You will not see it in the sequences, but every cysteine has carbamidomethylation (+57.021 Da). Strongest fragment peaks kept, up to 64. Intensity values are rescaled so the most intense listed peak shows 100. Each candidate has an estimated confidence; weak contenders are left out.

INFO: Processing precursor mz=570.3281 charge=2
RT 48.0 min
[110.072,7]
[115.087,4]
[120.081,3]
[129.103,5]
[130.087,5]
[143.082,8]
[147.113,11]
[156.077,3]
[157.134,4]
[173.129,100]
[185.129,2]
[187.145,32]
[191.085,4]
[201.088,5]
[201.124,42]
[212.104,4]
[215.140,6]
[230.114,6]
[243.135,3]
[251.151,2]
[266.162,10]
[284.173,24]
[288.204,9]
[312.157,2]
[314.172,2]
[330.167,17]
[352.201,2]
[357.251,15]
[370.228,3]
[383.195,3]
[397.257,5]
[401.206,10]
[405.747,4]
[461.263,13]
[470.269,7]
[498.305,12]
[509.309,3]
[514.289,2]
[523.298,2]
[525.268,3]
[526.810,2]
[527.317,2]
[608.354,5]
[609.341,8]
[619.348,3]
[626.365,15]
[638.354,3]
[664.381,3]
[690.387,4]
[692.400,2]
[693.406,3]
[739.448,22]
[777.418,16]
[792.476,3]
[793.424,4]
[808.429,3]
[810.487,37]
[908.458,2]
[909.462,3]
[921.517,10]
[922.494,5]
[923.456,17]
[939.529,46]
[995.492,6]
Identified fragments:
y1	147.113
y2	284.173
y3	397.257
y4	498.305
y5	626.365
y6	739.448
y6++	370.228
y7	810.487
y7++	405.747
y8	939.529
y8++	470.269
y9++	526.810
b2	201.124
b3	330.167
b4	401.206
b5	514.289
y1-H2O	129.103
y1-NH3	130.087
y2-H2O	266.162
y5-H2O	608.354
y5-NH3	609.341
y7-H2O	792.476
y8-H2O	921.517
y8-H2O++	461.263
b3-H2O	312.157
b4-H2O	383.195
a2	173.129
int AL-CO	157.134
int AL	185.129
int TI-CO	187.145
int EA	201.088
int QT-H2O	212.104
int TI	215.140
int QT	230.114
int LE	243.135
int IH	251.151
int LEA	314.172
int TIH	352.201
Imm-H	110.072
Proposed peptide: SLEALQTIHK (0.99)
Chemical formula: C50H86N14O16
Theoretical neutral mass: 1138.6346 Da
Precursor error: +6.2 ppm
Explained intensity: 79%
Protein match: Stromal interaction molecule 2 (STIM2, Q9P246)
Location: 68-77
Species: Homo sapiens
Neutral mass: 1138.642 Da

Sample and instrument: Origin (species): Homo sapiens. Fragmentation: HCD.